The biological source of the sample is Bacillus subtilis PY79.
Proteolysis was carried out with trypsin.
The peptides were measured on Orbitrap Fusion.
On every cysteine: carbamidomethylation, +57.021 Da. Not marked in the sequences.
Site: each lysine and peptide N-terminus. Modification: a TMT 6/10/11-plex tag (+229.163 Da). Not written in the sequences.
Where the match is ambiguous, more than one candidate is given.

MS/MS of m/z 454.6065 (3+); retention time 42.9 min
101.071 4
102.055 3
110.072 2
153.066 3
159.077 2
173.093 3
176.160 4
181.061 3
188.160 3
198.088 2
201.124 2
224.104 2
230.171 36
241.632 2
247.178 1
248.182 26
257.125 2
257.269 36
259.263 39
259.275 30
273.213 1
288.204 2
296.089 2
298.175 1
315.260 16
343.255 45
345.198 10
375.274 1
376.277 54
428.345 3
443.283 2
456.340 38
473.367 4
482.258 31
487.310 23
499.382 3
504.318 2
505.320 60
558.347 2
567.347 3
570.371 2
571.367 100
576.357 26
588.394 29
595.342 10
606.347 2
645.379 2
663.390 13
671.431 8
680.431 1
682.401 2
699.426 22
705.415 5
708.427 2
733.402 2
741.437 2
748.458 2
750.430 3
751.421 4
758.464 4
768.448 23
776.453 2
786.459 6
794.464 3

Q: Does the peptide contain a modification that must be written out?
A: The answer is no.

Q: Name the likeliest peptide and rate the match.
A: ILDQSAEK, 0.99

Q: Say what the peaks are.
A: [(101.071, "Imm-Q"), (102.055, "Imm-E"), (159.077, "internal SA"), (230.171, "tag ion"), (315.260, "a1"), (343.255, "b1"), (376.277, "y1"), (428.345, "a2"), (456.340, "b2"), (487.310, "y2-H2O"), (505.320, "y2"), (558.347, "y3-H2O"), (571.367, "b3"), (576.357, "y3"), (645.379, "y4-H2O"), (663.390, "y4"), (671.431, "a4"), (682.401, "b4-NH3"), (699.426, "b4"), (758.464, "a5"), (768.448, "b5-H2O"), (786.459, "b5")]

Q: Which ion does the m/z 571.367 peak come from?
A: Peak at m/z 571.367, assigned b3: the first 3 residues (ILD), charge 1+.